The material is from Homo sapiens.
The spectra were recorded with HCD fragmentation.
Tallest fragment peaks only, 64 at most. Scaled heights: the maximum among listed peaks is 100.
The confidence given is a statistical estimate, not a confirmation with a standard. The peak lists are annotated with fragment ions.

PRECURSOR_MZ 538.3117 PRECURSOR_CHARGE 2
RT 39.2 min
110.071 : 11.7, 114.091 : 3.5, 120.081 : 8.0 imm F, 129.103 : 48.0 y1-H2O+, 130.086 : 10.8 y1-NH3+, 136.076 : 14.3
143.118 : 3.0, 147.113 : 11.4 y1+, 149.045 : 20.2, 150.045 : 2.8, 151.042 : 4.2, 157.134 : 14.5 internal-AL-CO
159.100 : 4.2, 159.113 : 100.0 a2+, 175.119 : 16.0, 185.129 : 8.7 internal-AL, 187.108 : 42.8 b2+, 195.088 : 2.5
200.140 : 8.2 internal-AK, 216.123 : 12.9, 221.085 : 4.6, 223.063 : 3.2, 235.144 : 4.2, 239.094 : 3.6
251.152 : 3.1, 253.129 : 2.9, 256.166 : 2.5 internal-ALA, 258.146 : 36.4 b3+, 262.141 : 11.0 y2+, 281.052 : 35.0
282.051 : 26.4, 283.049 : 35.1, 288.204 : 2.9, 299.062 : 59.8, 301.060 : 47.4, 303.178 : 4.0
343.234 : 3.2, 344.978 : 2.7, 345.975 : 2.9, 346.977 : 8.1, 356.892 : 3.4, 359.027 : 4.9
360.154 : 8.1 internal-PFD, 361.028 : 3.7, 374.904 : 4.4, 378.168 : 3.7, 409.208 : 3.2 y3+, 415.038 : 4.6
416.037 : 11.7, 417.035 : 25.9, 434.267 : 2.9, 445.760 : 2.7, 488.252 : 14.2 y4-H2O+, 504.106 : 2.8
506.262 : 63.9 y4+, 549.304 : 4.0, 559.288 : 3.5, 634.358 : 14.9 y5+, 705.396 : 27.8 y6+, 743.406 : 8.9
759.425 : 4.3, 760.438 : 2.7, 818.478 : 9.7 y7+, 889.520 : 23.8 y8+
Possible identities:
1. SVALAKPFDK 99%
Modifications: none
Formula: C50H82N12O14
Calculated mass: 1074.6073 Da
Matched intensity: 52%
Bond coverage: 8 of 9
Protein: Glutamine--tRNA ligase (QARS1, P47897)
Protein positions: 731-740
Taxon: Homo sapiens
Precursor neutral mass: 1074.609 Da
Stretches of unproven order: S1-V2